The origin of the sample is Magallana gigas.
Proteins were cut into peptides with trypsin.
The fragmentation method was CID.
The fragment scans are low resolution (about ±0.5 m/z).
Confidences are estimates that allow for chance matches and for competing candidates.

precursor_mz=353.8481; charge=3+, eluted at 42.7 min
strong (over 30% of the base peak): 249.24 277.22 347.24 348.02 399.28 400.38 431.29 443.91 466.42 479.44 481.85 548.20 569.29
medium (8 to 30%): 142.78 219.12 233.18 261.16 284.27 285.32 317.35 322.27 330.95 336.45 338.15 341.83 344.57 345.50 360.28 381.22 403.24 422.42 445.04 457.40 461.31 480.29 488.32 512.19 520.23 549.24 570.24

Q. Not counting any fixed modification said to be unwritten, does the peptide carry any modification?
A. Negative.

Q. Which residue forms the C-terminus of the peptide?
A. Lysine (K)

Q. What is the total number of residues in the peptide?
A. Residues: 9.

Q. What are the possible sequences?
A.
1) PYVMGIDHK: near certain, 99%

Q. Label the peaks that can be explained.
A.
142.78	y2(2+)
233.18	a2
261.16	b2
284.27	y2
348.02	precursor-H2O(3+)
360.28	b3
381.22	y3-H2O
399.28	y3
457.40	b8(2+)
481.85	y8(2+)
569.29	y5
570.24	y5 iso1

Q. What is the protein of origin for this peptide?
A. Methyltransferase type 11 domain-containing protein (CGI_10004678, K1PB87), residues 2 to 10; number of other genes with the same peptide: 1.

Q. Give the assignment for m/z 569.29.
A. m/z 569.29 is assigned as y5, that is, the last 5 residues (GIDHK), charge 1+.

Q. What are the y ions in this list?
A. y2, y3, y5 and y8.